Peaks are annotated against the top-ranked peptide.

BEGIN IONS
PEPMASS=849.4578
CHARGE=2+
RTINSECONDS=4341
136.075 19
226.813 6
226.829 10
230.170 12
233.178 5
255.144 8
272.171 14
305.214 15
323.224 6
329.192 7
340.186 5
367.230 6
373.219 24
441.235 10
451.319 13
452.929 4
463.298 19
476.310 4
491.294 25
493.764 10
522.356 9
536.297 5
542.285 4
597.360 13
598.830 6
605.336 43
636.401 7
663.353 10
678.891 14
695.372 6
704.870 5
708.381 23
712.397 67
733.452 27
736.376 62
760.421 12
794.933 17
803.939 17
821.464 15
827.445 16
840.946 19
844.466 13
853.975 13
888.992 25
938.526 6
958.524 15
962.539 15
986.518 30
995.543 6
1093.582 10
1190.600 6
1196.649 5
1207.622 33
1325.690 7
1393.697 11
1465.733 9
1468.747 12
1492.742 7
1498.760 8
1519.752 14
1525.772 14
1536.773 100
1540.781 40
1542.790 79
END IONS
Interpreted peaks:
| m/z | ion |
|---|---|
| 255.144 | y2-NH3 |
| 272.171 | y2 |
| 305.214 | tag ion |
| 340.186 | internal PLE |
| 373.219 | y3 |
| 441.235 | internal PLET |
| 463.298 | a1 |
| 491.294 | b1 |
| 493.764 | b5^2 |
| 542.285 | b6^2 |
| 598.830 | b7^2 |
| 605.336 | b2 |
| 663.353 | b8^2 |
| 695.372 | y6-NH3 |
| 704.870 | b9-H2O^2 |
| 708.381 | a3 |
| 712.397 | y6 |
| 736.376 | b3 |
| 840.946 | p-NH3^2 |
| 958.524 | a5 |
| 962.539 | y8 |
| 986.518 | b5 |
| 1093.582 | y9 |
| 1190.600 | y10-NH3 |
| 1196.649 | b7 |
| 1207.622 | y10 |
| 1325.690 | b8 |
Best match: (tmtpro)-WNMLHPLETPR
Est. probability: 99%
Close rivals: nothing close
Mods: a TMTpro tag on the N-terminus
Precursor error: -2.0 ppm
Backbone bonds with an ion: 8 of 10
Observed mass: 1696.901 Da
Order not shown by the fragments: L4-H5, P10-R11

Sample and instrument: The protein sample was treated with trypsin for digestion. The experiment used Orbitrap Fusion Lumos as its mass spectrometer.